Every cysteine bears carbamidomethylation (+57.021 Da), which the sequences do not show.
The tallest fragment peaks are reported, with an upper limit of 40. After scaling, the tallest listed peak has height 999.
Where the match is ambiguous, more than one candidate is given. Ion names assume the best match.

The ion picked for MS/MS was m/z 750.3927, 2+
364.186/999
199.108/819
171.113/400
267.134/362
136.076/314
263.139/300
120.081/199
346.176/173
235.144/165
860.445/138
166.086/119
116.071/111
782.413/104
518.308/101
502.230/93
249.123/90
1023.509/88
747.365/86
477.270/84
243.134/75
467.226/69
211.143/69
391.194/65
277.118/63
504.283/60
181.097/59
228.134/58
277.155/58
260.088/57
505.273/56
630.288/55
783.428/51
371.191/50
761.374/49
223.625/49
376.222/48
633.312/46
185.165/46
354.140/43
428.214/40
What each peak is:
  166.086 y1
  267.134 y2
  364.186 y3
  477.270 y4
  263.139 b2
  376.222 b3
  747.365 b7
  860.445 b8
  1023.509 b9
  249.123 y2-H2O
  346.176 y3-H2O
  235.144 a2
  171.113 internal GL
  181.097 internal PT-H2O
  199.108 internal PT
  211.143 internal LP
  228.134 internal GGL
  243.134 internal IE
  277.155 internal LY
  371.191 internal IEQ
  391.194 internal GGLY
  428.214 internal IEQG
  120.081 F immonium
  136.076 Y immonium
Ranked matches:
1. YVIEQGGLYLPTF (prob. 99%)
PTMs: none | Monoisotopic mass: 1498.7708 Da | Share of listed intensity explained: 82% | Precursor neutral mass: 1498.771 Da | Cleavage: one end was not made by the enzyme | Stretches of unproven order: Y1-V2, E4-G7

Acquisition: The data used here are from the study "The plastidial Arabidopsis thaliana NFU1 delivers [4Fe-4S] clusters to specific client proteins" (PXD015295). The biological source of the sample is Arabidopsis thaliana. Experimental condition: material: seedlings; time: 14 days; extract: anti-GFP co-immunoprecipitate. Digestion enzyme: trypsin. The spectra were recorded on Q Exactive. The software merged each recognised isotope cluster into one peak at charge 1.